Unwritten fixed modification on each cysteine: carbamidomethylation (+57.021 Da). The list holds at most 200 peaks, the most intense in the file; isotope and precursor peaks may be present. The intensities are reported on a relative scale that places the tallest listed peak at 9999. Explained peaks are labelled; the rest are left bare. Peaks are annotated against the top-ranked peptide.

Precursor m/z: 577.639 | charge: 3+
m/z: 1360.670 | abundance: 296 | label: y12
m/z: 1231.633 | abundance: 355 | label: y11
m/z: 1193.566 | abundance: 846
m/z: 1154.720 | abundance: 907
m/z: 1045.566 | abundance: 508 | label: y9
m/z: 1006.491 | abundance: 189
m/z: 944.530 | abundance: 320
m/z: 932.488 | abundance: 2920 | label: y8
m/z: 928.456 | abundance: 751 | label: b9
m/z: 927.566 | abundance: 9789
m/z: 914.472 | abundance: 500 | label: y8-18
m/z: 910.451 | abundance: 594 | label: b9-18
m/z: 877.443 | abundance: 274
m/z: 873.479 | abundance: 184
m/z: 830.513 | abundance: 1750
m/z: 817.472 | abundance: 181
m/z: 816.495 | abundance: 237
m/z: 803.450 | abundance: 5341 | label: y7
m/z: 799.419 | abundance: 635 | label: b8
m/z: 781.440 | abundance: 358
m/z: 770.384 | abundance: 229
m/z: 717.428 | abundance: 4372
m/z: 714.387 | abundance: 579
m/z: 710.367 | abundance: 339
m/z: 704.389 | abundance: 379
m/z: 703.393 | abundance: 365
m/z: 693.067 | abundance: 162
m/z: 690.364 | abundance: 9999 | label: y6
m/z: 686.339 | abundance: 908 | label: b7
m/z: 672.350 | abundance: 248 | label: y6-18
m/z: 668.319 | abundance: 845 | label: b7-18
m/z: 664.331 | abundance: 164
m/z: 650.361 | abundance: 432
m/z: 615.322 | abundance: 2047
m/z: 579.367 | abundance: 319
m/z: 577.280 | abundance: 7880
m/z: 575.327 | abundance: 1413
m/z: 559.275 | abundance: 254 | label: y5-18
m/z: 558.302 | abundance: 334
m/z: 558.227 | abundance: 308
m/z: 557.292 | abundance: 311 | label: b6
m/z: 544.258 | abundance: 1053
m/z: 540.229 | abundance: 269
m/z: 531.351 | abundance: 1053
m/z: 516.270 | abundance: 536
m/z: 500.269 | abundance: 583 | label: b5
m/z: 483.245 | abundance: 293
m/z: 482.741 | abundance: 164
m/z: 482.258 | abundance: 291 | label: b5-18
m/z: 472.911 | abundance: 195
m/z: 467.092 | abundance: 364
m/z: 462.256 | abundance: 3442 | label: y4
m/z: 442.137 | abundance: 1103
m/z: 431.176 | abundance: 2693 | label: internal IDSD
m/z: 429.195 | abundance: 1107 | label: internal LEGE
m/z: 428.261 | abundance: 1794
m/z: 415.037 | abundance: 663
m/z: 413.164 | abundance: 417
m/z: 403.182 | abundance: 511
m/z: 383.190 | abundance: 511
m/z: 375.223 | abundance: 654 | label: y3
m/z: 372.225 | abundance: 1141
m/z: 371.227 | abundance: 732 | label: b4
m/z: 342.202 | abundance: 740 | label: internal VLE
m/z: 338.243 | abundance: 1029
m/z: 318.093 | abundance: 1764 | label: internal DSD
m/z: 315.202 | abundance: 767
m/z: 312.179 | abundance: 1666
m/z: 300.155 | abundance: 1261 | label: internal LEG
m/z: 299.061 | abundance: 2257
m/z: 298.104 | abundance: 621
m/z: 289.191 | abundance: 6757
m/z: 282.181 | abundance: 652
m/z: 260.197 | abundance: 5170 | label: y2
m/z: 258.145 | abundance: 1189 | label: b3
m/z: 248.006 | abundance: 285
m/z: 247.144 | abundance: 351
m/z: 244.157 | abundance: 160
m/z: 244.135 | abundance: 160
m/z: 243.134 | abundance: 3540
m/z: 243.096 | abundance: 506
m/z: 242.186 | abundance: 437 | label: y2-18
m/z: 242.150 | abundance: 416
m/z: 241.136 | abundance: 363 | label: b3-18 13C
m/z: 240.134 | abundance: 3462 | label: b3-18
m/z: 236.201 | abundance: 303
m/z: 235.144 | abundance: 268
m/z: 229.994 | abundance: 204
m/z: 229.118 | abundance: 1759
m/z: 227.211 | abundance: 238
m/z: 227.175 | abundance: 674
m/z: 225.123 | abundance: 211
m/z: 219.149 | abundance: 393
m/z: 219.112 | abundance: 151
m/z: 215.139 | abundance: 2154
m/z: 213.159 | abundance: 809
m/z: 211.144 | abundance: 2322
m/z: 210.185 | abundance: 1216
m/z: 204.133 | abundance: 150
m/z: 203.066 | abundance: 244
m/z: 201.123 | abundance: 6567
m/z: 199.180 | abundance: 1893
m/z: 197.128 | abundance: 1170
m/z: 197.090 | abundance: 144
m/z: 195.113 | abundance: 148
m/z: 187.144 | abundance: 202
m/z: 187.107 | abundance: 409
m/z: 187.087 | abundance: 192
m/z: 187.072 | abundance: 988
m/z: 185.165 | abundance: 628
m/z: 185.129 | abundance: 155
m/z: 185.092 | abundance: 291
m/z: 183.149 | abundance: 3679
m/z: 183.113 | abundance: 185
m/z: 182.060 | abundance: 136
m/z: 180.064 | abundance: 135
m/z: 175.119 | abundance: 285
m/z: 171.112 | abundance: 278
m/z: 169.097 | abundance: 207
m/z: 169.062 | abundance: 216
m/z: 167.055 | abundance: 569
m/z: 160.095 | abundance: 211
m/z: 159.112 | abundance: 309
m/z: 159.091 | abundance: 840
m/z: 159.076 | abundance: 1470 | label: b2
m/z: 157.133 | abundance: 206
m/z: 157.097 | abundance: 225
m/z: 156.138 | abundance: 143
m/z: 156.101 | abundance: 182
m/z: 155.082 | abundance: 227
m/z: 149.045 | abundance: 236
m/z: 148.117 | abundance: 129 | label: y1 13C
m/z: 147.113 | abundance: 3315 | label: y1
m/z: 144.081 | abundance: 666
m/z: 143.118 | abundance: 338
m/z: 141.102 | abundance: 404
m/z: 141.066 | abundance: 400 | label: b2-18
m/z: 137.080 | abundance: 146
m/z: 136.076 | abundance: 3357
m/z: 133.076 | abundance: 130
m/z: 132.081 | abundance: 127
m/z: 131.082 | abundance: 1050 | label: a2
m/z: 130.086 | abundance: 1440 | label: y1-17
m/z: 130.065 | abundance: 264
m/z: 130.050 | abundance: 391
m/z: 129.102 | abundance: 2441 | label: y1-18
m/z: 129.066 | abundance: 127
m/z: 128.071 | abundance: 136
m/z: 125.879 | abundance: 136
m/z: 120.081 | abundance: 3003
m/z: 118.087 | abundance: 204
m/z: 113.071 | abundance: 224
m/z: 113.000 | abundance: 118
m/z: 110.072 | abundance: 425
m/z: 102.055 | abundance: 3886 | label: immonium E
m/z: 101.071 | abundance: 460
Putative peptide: ASVLEGELEIIDSDIK
P(correct): 99%
Chemical formula: C75H127N17O29
Monoisotopic mass: 1729.8986 Da
Explained intensity: 37%
Cleavages seen: 13 of 15
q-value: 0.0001
Source protein: Laminin subunit alpha-5 isoform X1 (lama5, A0AC58IIP2)
Position in protein: 2212-2227
Stretches of unproven order: A1-S2, I11-D12

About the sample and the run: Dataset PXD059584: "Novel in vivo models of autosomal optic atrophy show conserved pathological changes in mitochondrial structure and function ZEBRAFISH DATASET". The material is from Danio rerio. Sample conditions: material: larval heads. Proteolysis: trypsin. Instrument: Q Exactive. Fragment m/z values are singly charged equivalents where a charge could be assigned, and as recorded otherwise.